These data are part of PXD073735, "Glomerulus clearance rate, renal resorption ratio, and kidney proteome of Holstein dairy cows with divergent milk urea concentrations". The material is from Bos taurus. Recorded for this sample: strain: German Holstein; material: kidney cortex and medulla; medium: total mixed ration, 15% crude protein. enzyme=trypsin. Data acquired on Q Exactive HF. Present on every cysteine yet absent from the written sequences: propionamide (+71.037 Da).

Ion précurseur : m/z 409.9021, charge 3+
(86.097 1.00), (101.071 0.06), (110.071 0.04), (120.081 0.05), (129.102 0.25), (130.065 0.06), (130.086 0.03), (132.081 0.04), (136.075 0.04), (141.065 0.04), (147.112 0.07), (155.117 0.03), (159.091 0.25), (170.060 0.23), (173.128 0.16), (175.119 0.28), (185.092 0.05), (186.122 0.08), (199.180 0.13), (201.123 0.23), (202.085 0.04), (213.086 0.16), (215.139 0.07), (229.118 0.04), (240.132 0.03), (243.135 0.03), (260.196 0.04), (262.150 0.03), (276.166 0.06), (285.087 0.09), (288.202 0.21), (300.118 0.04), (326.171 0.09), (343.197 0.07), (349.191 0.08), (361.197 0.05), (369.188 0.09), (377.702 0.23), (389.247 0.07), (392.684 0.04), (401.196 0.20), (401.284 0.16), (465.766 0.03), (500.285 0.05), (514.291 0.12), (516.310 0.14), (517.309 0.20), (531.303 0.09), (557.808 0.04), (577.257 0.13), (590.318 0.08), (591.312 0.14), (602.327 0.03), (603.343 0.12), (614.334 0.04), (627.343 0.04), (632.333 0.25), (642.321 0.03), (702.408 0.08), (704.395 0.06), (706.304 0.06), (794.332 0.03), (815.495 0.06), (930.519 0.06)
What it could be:
* LSPDIVAEQKK, secure
Elemental formula: C54H94N14O18
Monoisotopic mass: 1226.6871 Da
Explained intensity: 36%
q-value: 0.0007
Protein: NAD(P)H dehydrogenase [quinone] 1 (NQO1, A0AAA9TJ11)
Species: Bos taurus
Stretches of unproven order: A7-K10
Fragment annotation:
(86.097 1.00) immonium L/I, (101.071 0.06) immonium Q, (110.071 0.04) unknown, (120.081 0.05) unknown, (129.102 0.25) y1-H2O, (130.065 0.06) unknown, (130.086 0.03) y1-NH3, (132.081 0.04) unknown, (136.075 0.04) unknown, (141.065 0.04) unknown, (147.112 0.07) y1, (155.117 0.03) unknown, (159.091 0.25) unknown, (170.060 0.23) unknown, (173.128 0.16) a2, (175.119 0.28) unknown, (185.092 0.05) unknown, (186.122 0.08) unknown, (199.180 0.13) unknown, (201.123 0.23) b2, (202.085 0.04) unknown, (213.086 0.16) unknown, (215.139 0.07) unknown, (229.118 0.04) unknown, (240.132 0.03) unknown, (243.135 0.03) unknown, (260.196 0.04) unknown, (262.150 0.03) unknown, (276.166 0.06) unknown, (285.087 0.09) unknown, (288.202 0.21) unknown, (300.118 0.04) int(SPD), (326.171 0.09) int(PDI), (343.197 0.07) y6-NH3++, (349.191 0.08) unknown, (361.197 0.05) unknown, (369.188 0.09) unknown, (377.702 0.23) unknown, (389.247 0.07) unknown, (392.684 0.04) unknown, (401.196 0.20) unknown, (401.284 0.16) unknown, (465.766 0.03) y8++, (500.285 0.05) unknown, (514.291 0.12) y9++, (516.310 0.14) unknown, (517.309 0.20) unknown, (531.303 0.09) unknown, (557.808 0.04) y10++, (577.257 0.13) unknown, (590.318 0.08) unknown, (591.312 0.14) unknown, (602.327 0.03) unknown, (603.343 0.12) y5, (614.334 0.04) unknown, (627.343 0.04) unknown, (632.333 0.25) unknown, (642.321 0.03) unknown, (702.408 0.08) y6, (704.395 0.06) unknown, (706.304 0.06) unknown, (794.332 0.03) unknown, (815.495 0.06) y7, (930.519 0.06) y8